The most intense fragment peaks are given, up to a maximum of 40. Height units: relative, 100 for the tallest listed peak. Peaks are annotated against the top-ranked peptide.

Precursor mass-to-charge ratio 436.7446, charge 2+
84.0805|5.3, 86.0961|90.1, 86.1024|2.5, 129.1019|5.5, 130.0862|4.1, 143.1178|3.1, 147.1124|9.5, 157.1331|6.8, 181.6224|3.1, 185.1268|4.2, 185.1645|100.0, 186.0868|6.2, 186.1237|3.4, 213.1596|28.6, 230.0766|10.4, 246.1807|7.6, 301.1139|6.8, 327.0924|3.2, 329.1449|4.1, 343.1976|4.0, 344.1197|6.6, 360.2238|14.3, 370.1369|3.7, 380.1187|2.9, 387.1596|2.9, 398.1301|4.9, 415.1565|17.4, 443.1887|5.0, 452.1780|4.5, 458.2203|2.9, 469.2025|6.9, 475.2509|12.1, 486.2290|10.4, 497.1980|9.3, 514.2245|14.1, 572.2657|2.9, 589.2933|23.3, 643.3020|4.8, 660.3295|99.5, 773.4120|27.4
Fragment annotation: 147.1124: y1, 246.1807: y2, 360.2238: y3, 475.2509: y4, 589.2933: y5, 660.3295: y6, 773.4120: y7, 213.1596: b2, 129.1019: y1-18, 130.0862: y1-17, 343.1976: y3-17, 458.2203: y4-17, 572.2657: y5-17, 643.3020: y6-17, 185.1645: a2, 157.1331: int LA-28, 185.1268: int LA, 186.0868: int AN, 230.0766: int ND, 301.1139: int AND, 329.1449: int DNV, 344.1197: int NDN, 415.1565: int ANDN, 443.1887: int NDNV, 84.0805: Imm-K-17, 86.0961: Imm-L/I
Top candidate: VLANDNVK
Assignment confidence: 99%
Mods: none; Elemental formula: C37H65N11O13; Theoretical neutral mass: 871.4763 Da; Share of listed intensity explained: 87%; Cleavages seen: 7 of 7; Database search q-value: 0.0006; Measured neutral mass: 871.475 Da

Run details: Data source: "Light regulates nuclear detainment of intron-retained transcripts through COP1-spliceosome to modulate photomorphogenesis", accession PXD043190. This one is from Arabidopsis thaliana. Sample details: genotype: DCS2 overexpression (YFP tag); treatment: immunoprecipitation bait DCS2 (YFP tag). Digest: trypsin. Instrument and fragmentation method: Orbitrap Fusion, HCD.